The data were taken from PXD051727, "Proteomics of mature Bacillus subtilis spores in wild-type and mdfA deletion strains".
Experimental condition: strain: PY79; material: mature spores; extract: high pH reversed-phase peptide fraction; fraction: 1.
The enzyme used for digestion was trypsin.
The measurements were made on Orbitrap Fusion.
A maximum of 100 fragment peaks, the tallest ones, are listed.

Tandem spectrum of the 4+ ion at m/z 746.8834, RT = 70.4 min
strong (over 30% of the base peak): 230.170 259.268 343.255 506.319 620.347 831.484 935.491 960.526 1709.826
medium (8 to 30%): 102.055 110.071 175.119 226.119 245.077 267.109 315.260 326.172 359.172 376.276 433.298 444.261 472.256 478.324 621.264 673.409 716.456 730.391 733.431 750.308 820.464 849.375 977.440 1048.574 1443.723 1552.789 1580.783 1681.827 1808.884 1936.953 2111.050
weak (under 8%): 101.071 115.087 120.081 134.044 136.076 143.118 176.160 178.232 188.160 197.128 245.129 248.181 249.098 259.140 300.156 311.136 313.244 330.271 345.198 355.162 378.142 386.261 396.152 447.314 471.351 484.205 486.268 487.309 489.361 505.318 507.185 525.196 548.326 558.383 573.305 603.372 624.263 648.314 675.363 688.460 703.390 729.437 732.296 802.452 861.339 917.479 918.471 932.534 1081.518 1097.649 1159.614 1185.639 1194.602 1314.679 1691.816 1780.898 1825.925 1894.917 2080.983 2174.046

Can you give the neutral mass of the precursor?
2983.504 Da, found by subtracting 1.00728 from the m/z and multiplying the difference by 4.

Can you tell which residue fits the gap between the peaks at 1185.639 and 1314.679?
The gap equals 129.040 and corresponds to glutamate (E), which has a residue mass of 129.043.

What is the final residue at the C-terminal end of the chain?
It is aspartate (D).

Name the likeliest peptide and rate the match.
(tmt)-IYPLDEPQEEHEVQLN(deam)SLK(tmt)ED 99%

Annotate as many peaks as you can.
134.044 y1, 620.347 y3, 733.431 y4, 820.464 y5, 935.491 y6, 1048.574 y7, 343.255 b1, 506.319 b2, 603.372 b3, 716.456 b4, 831.484 b5, 960.526 b6, 1185.639 b8, 1314.679 b9, 1443.723 b10, 1580.783 b11, 1709.826 b12, 1808.884 b13, 1936.953 b14, 245.077 y2-H2O, 802.452 y5-H2O, 917.479 y6-H2O, 918.471 y6-NH3, 1159.614 y8-NH3, 1691.816 b12-H2O, 315.260 a1, 478.324 a2, 688.460 a4, 932.534 a6, 1552.789 a11, 1681.827 a12, 1780.898 a13, 226.119 int(PQ), 249.098 int(EH-H2O), 267.109 int(EH), 326.172 int(PLD), 355.162 int(EPQ), 378.142 int(EEH-H2O), 396.152 int(EEH), 471.351 int(LK(tmt)), 484.205 int(EPQE), 487.309 int(K(tmt)E), 525.196 int(EEHE), 558.383 int(SLK(tmt)), 621.264 int(PQEEH), 673.409 int(N(deam)SLK(tmt)), 750.308 int(PQEEHE), 101.071 Imm-Q, 102.055 Imm-E, 110.071 Imm-H, 136.076 Imm-Y, 230.170 cleaved tag